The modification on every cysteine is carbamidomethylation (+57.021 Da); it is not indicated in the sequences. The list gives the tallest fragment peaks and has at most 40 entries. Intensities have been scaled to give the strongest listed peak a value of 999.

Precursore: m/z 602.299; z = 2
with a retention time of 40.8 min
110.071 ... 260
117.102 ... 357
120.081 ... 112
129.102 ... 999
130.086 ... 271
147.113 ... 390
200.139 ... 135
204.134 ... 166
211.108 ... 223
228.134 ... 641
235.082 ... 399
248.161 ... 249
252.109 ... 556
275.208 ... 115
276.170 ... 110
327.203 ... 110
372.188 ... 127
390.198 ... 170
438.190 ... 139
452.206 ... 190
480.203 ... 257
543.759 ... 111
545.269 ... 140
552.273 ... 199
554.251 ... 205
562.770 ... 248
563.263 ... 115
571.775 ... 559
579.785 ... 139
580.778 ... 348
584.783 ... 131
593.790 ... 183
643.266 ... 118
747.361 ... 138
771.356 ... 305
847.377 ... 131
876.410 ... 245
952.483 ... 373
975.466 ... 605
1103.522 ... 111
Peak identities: 147.113 is y1 +K; 275.208 is y2 +K; 952.483 is y7; 545.269 is y8^2+ +H; 252.109 is b2 +NH; 438.190 is b3 +W; 129.102 is y1-18; 130.086 is y1-17; 235.082 is b2-17; 593.790 is prec-17^2+; 452.206 is internal HWQ; 110.071 is H immonium; 120.081 is F immonium
Proposed sequence: NHWQSEFKK, firm, 99%
PTMs: none; Molecular formula: C55H78N16O15; Theoretical neutral mass: 1202.5833 Da; Bond coverage: 5 of 8; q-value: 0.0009; Precursor neutral mass: 1202.583 Da

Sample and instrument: Digestion of the proteins employed trypsin. Dissociation method: HCD.